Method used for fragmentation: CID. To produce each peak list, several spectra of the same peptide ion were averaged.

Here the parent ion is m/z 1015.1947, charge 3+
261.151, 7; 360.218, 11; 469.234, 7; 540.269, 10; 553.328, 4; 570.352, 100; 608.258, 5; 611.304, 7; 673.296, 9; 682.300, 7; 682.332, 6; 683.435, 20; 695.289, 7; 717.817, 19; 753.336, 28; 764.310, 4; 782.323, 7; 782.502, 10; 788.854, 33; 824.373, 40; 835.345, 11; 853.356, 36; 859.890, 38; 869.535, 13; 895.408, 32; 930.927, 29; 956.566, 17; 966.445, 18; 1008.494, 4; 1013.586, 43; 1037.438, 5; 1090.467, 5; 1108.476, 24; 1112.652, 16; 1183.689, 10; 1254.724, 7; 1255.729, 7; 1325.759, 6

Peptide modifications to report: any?
Yes. Reportable: acetylation on the N-terminus.

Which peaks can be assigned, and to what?
y2 at 261.151, y3 at 360.218, internal-PSAAAA at 469.234, y5-NH3 at 553.328, y5 at 570.352, b5 at 608.258, b14-H2O++ at 673.296, b14++ at 682.300, y6 at 683.435, b6 at 695.289, b15++ at 717.817, b16++ at 753.336, b7-H2O at 764.310, b7 at 782.323, y7 at 782.502, b17++ at 788.854, b18++ at 824.373, b8-H2O at 835.345, b8 at 853.356, b19++ at 859.890, y8 at 869.535, b20++ at 895.408, b21++ at 930.927, y9 at 956.566, b22++ at 966.445, y10 at 1013.586, b10 at 1037.438, b11-H2O at 1090.467, b11 at 1108.476, y11 at 1112.652, y12 at 1183.689, y13 at 1254.724, y13 isotope at 1255.729, y14 at 1325.759

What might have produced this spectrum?
[+42.0106]-AEDHLSSAPSAPSAAAAAAAAAVGSSVIPIVNK (99%)